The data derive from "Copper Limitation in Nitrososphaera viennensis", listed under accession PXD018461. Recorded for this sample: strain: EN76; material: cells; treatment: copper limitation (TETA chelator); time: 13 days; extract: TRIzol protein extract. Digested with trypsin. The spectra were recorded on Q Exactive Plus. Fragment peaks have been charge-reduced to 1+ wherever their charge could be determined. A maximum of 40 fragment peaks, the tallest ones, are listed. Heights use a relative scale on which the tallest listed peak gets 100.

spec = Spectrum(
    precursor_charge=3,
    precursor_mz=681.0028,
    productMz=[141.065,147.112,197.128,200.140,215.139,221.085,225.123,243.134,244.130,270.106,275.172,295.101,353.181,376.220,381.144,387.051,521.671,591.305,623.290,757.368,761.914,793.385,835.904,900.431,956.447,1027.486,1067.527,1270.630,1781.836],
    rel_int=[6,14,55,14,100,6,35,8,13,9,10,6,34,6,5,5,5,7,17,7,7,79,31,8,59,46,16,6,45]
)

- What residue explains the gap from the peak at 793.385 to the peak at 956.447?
  The peaks are 163.062 apart, matching tyrosine (Y) with residue mass 163.063.

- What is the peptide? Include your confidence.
  ELQGTELDKAYIGSC(cam)TGAK
Conf.: 99%

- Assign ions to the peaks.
  147.112 y1+ | 275.172 y3+ | 376.220 y4+ | 623.290 y6+ | 793.385 y8+ | 956.447 y9+ | 1027.486 y10+ | 835.904 y16++ | 243.134 b2+ | 200.140 y2-H2O+ | 1781.836 y17-NH3+ | 225.123 b2-H2O+ | 353.181 b3-H2O+ | 1067.527 b10-H2O+ | 215.139 a2+ | 244.130 internal DK